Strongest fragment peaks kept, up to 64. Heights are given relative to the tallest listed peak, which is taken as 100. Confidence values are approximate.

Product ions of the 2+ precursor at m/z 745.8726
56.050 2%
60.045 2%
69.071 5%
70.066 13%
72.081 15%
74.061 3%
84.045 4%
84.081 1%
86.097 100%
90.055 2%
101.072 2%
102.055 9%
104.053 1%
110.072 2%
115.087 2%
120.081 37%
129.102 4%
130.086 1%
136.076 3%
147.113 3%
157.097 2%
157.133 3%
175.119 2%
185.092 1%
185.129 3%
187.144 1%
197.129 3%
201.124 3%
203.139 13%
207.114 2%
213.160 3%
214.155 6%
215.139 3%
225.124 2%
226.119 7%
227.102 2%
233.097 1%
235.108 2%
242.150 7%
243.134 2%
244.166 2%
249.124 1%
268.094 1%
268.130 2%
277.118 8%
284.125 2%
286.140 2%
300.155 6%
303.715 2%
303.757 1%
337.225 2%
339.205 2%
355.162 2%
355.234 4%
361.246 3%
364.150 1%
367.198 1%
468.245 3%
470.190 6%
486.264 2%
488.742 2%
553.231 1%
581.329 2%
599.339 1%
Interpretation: QILPEGADTSFEIA [35%]
Precursor neutral mass: 1489.731 Da
Assigned peaks: 60.045 = immonium S, 70.066 = immonium P, 74.061 = immonium T, 84.045 = immonium E-18, 86.097 = immonium L/I, 90.055 = y1, 101.072 = a1, 102.055 = immonium E, 120.081 = immonium F, 185.129 = y2-18, 203.139 = y2, 207.114 = int(SF-28), 214.155 = a2, 215.139 = int(EI-28), 225.124 = b2-17, 227.102 = int(PE), 235.108 = int(SF), 242.150 = b2, 243.134 = int(EI), 249.124 = int(FE-28), 277.118 = int(FE), 284.125 = int(PEG), 337.225 = b3-18, 355.162 = int(PEGA), 355.234 = b3, 364.150 = int(SFE), 470.190 = int(PEGAD), 581.329 = b5

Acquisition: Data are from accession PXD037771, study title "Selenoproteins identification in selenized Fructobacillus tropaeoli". The sample analysed here came from Fructobacillus tropaeoli. Sample details: strain: CRL 2034; material: cell-free extract; medium: MRSf; time: 24 h growth; extract: size-exclusion chromatography selenium peak fraction, trypsin digest. The proteins were cleaved with trypsin. The mass spectrometer used was Q Exactive HF, with HCD as the fragmentation method.